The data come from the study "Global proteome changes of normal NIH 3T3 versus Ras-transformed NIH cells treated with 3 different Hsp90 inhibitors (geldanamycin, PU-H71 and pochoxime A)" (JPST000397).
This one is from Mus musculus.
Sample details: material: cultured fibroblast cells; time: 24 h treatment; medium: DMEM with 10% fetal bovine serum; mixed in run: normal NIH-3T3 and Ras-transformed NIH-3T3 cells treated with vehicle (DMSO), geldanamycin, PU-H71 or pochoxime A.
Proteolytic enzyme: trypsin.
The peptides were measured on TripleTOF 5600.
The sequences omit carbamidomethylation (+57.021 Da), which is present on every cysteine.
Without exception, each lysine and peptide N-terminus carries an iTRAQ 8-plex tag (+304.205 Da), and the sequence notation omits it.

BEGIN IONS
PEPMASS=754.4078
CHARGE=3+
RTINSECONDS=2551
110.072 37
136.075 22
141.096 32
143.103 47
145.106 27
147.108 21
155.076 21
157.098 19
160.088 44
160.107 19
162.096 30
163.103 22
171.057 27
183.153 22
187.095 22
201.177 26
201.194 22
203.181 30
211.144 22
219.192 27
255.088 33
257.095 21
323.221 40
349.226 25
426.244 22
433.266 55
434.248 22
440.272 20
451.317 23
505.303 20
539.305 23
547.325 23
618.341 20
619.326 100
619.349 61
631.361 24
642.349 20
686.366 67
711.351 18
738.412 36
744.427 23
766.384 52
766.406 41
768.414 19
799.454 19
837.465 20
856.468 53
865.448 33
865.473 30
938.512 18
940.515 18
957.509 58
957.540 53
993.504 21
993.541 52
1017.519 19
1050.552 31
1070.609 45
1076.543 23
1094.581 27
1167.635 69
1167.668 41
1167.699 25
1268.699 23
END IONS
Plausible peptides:
#1 QADFVQTPITGIFGGHIR [99%]
Modifications: only the fixed ones; Formula: C96[13C]7H161N28[15N]O28; Monoisotopic mass: 2260.2271 Da; Cleavages seen: 12 of 17; Protein match: Ubiquitin carboxyl-terminal hydrolase 10 (Usp10, P52479); Species: Mus musculus
Fragment annotation: y5+ 539.305, y6+ +F 686.366, y7+ +I 799.454, y8+ +G 856.468, y9+ +T 957.540, y10+ +I 1070.609, y11+ +P 1167.668, y12+ +T 1268.699, b1+ +Q 433.266, b3+ +AD 619.326, b4+ +F 766.406, b5+ +V 865.473, b6+ +Q 993.541, b7+ +T 1094.581, y9-NH3+ 940.515, a4+ 738.412, H immonium 110.072